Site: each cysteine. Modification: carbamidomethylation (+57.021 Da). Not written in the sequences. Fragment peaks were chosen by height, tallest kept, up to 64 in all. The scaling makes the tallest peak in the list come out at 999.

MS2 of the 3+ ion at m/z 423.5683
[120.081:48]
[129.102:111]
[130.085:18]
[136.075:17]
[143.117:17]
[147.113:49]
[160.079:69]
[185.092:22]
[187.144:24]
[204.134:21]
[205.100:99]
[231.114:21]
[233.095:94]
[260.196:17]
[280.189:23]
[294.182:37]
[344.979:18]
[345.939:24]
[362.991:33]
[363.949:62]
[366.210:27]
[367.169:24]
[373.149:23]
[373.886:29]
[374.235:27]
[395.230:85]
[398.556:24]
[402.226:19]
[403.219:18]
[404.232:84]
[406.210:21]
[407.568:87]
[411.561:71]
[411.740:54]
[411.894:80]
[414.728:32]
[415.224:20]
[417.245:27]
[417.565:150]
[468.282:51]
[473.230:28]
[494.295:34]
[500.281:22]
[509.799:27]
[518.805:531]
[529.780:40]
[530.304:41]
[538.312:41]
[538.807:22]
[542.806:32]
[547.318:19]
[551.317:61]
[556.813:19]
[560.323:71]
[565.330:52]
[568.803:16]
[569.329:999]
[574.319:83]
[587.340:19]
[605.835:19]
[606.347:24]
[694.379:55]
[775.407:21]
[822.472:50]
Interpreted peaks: y1 = 147.11, y2 = 294.18, y3 = 395.23, y4 = 494.30, y5 = 565.33, y6 = 694.38, y7 = 822.47, y7²⁺ = 411.74, y8²⁺ = 468.28, y9²⁺ = 518.81, y10²⁺ = 569.33, b2 = 233.10, b7 = 775.41, y1-H2O = 129.10, y1-NH3 = 130.09, y5-H2O = 547.32, y9-H2O²⁺ = 509.80, y10-H2O²⁺ = 560.32, a2 = 205.10, parent-H2O³⁺ = 417.57, imm. F = 120.08
Candidate: MTTLKEAVTFK [99%]
Modified residues: none; Formula: C57H97N13O17S; Calculated monoisotopic mass: 1267.6846 Da; Explained intensity: 65%; Backbone bonds with an ion: 10 of 10

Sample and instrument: Sample details: run type: standard. The peptide ions were fragmented by HCD. The sample consists of synthetic peptides.